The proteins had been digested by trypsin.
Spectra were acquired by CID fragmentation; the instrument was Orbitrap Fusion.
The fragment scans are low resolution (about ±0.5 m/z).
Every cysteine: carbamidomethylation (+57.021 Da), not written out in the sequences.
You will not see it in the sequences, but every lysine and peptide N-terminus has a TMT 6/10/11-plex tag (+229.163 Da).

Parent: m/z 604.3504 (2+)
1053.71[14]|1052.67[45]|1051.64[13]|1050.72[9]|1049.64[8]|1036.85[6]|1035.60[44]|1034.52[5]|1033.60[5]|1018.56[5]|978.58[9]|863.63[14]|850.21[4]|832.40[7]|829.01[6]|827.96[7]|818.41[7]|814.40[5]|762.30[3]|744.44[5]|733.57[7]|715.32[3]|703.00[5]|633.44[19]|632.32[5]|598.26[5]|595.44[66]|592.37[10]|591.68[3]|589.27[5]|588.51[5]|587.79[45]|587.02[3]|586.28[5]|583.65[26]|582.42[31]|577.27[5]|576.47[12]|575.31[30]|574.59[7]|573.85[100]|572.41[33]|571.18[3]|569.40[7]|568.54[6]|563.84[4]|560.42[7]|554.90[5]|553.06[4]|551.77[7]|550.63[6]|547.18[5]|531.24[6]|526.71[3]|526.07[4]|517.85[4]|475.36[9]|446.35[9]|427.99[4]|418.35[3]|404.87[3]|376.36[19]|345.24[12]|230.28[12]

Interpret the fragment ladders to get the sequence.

From precursor m/z 604.3504 and charge 2+, the neutral mass comes to 1206.686 Da.

y ladder as read from the C-terminus, with water plus a proton (19.018) as the base:
y1 376.36: +357.34 = K(+229.16)
y2 475.36: +99.00 = V
y3 576.47: +101.11 = T
y4 633.44: +56.97 = G
y6 863.63: +230.19 = maybe D + D, or E + T, or M + V; order not shown
Gap between the last y ion and the whole peptide (MH+): 344.06 = D with the terminal +229.16

In the b series, reading runs from the N-terminus and begins at a proton (1.007):
b1 345.24: +344.23 = D with the terminal +229.16
b2 446.35: +101.11 = T
b3 575.31: +128.96 = E
b4 632.32: +57.01 = G
b5 733.57: +101.25 = T
b6 832.40: +98.83 = V
Between the last b ion and the whole peptide (MH+ - H2O): 357.28 = K(+229.16)

Match = DTEGTVK, mass (calc.) = 1206.686 Da.

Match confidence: very high, 99%
What each peak is:
595.44,precursor-H2O²⁺
575.31,b3
633.44,y4
376.36,y1
863.63,y6
345.24,b1
576.47,y3
475.36,y2
446.35,b2
733.57,b5
832.40,b6
814.40,b6-H2O
744.44,y5-H2O
632.32,b4
418.35,a2